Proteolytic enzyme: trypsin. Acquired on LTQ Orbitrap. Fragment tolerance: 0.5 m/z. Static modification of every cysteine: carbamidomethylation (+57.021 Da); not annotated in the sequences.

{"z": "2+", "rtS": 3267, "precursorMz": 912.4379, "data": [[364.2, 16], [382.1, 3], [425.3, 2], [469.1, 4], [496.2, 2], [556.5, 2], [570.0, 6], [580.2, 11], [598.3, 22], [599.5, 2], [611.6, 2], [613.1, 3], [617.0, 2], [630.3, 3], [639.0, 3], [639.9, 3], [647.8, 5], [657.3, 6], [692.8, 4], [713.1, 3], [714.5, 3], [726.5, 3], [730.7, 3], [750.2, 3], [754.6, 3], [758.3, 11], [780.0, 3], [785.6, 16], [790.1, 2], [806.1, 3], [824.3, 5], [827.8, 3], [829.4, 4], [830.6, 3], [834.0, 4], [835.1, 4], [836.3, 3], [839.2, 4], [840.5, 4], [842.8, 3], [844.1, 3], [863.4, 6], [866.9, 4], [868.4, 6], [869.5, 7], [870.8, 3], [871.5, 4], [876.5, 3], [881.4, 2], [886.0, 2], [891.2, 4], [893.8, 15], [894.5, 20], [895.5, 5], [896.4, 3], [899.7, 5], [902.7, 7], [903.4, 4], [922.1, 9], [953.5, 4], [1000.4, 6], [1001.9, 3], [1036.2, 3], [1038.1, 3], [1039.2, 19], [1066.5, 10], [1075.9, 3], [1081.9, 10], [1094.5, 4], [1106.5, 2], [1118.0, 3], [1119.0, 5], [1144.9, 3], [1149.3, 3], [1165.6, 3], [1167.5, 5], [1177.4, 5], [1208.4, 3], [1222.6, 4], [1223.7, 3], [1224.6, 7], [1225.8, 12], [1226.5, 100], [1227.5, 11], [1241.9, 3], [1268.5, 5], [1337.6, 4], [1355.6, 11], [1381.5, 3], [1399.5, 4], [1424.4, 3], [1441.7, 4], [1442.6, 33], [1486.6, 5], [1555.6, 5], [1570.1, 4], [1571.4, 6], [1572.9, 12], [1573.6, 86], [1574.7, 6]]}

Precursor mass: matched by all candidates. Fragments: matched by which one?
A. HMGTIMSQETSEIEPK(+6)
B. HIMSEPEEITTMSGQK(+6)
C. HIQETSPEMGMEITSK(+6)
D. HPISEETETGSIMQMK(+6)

Choose B, HIMSEPEEITTMSGQK(+6).

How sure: firm
Ion assignments: 1226.5 y11 | 1573.6 y14 | 1442.6 y13 | 598.3 b5 | 364.2 b3-H2O | 1227.5 y11+i | 758.3 y7 | 580.2 b5-H2O | 1355.6 y12 | 1066.5 b9 | 1574.7 y14+i | 1000.4 y9 | 657.3 y6 | 824.3 b7 | 1167.5 b10 | 1555.6 y14-H2O | 1486.6 b13 | 1268.5 b11 | 1399.5 b12 | 871.5 y8 | 469.1 b4 | 1337.6 y12-H2O | 1208.4 y11-H2O | 1149.3 b10-H2O | 382.1 b3 | 1381.5 b12-H2O | 599.5 b5+i | 425.3 y4